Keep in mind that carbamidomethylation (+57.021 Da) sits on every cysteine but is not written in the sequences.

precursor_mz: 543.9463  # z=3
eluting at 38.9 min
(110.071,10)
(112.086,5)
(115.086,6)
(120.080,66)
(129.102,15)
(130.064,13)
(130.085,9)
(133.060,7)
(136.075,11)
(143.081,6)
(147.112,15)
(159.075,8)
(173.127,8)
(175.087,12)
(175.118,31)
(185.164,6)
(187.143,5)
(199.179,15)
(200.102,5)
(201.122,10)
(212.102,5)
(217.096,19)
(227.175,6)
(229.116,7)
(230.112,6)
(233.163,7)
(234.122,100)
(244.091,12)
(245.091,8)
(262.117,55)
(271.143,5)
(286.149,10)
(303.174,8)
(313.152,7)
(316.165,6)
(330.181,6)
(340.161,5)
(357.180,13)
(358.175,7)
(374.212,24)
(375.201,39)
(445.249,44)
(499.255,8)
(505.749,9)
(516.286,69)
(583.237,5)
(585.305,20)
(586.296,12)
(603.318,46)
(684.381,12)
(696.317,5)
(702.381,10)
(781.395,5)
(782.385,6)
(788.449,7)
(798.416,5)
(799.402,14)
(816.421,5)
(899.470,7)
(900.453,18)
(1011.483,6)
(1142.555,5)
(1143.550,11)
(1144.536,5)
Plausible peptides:
1. NFILDQT(-18.01)NVSAAAQR: 50%
2. NFILD(-18.01)QTNVSAAAQR: 35%
The doubt is over which residue is modified.
Organism: Homo sapiens; Measured neutral mass: 1628.817 Da
Assigned peaks, taking the likeliest candidate:
| m/z | ion |
|---|---|
| 175.12 | y1 +R |
| 303.17 | y2 +Q |
| 374.21 | y3 +A |
| 445.25 | y4 +A |
| 516.29 | y5 +A |
| 702.38 | y7 +VS |
| 816.42 | y8 +N |
| 899.47 | y9 +T(-18.01) |
| 1142.56 | y11 +DQ |
| 262.12 | b2 +NF |
| 375.20 | b3 +I |
| 603.32 | b5 +LD |
| 286.15 | y2-NH3 |
| 357.18 | y3-NH3 |
| 499.26 | y5-NH3 |
| 684.38 | y7-H2O |
| 798.42 | y8-H2O |
| 799.40 | y8-NH3 |
| 505.75 | y10-NH3++ |
| 245.09 | b2-NH3 |
| 358.18 | b3-NH3 |
| 585.31 | b5-H2O |
| 586.30 | b5-NH3 |
| 234.12 | a2 |
| 115.09 | int AA-CO |
| 143.08 | int AA |
| 159.08 | int SA |
| 199.18 | int IL-CO |
| 200.10 | int AQ |
| 201.12 | int LD-CO |
| 212.10 | int QT(-18.01) |
| 227.18 | int IL |
| 229.12 | int LD |
| 230.11 | int SAA |
| 244.09 | int DQ |
| 112.09 | Imm-R-NH3 |
| 120.08 | Imm-F |

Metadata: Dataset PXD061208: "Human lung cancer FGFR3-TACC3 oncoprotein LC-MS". The material is from Homo sapiens. Conditions of this sample: strain: A549; material: cell lysate immunoprecipitate; extract: anti-FLAG immunoprecipitation. Proteins were proteolysed with trypsin. Fragmentation: HCD; instrument: Orbitrap Exploris 480.